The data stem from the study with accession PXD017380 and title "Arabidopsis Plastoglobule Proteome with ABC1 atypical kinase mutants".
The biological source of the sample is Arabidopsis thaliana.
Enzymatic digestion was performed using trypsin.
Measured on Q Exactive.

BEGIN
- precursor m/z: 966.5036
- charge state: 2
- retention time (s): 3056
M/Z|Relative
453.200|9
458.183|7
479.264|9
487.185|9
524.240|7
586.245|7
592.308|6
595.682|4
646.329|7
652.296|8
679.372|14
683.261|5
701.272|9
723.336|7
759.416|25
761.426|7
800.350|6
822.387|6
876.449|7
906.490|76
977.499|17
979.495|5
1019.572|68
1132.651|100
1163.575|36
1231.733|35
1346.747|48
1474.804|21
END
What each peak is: 646.329: y5 | 759.416: y6 +I | 906.490: y7 +F | 1019.572: y8 +L | 1132.651: y9 +L | 1231.733: y10 +V | 1346.747: y11 +D | 1474.804: y12 +Q | 458.183: b4 | 586.245: b5 +Q | 701.272: b6 +D | 800.350: b7 +V | 683.261: b6-H2O
ID: DVNEQDVLLFID[Dehydrated]NIFR
Estimated probability: 0.80
Lower-ranked matches: none of these - 0.20
Precursor neutral mass: 1930.993 Da